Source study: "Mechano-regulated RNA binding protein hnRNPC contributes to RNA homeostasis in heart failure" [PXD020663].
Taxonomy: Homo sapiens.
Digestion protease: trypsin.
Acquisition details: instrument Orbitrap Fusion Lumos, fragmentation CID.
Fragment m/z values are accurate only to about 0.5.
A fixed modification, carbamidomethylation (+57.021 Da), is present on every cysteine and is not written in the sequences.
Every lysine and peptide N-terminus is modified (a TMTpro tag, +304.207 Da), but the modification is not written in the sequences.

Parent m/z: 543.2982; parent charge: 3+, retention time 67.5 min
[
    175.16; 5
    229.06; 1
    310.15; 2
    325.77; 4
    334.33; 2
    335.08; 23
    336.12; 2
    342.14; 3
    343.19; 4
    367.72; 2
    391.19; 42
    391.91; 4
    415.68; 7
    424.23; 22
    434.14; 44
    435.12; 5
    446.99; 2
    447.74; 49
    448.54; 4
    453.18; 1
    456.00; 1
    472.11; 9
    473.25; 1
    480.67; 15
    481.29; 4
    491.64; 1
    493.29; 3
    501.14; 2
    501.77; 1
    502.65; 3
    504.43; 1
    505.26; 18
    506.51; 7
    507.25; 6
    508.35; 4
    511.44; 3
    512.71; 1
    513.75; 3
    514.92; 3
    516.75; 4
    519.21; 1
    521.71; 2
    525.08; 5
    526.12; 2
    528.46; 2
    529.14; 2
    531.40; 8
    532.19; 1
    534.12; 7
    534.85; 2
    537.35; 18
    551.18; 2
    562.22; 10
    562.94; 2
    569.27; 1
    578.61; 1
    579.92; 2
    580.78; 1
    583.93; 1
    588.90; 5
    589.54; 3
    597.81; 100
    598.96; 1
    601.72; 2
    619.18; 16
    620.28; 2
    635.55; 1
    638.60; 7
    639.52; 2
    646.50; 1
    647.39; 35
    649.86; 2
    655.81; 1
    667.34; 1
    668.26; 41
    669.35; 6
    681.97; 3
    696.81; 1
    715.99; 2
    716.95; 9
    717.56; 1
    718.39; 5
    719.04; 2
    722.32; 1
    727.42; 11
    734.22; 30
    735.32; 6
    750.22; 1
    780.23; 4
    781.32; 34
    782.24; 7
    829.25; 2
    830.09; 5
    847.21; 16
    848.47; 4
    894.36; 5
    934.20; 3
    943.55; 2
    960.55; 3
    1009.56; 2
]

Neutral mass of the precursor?
1626.873 Da, obtained as 3 × (m/z − 1.00728).

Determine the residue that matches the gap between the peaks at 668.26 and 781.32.
Subtraction gives 113.06, which matches the residue mass of leucine or isoleucine (L/I) (113.08).

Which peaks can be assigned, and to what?
b8^2 597.81
b5^2 447.74
y3 434.14
b4^2 391.19
b3 668.26
b9^2 647.39
b4 781.32
y6 734.22
y2 335.08
y7^2 424.23
b6^2 or y4 505.26
parent-H2O^3 537.35
y7 847.21
y5 619.18
y8^2 480.67
b10^2 727.42
b7^2 562.22
y8-NH3^2 or y8-H2O^2 472.11
b4 isotope 782.24
b3 isotope 669.35
y6 isotope 735.32
y3 isotope 435.12
y1 175.16
y8 960.55
y6^2 367.72
b2-H2O 551.18
y5 isotope 620.28

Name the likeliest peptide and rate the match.
YTVILDNAVCR
Match confidence: confident, 99%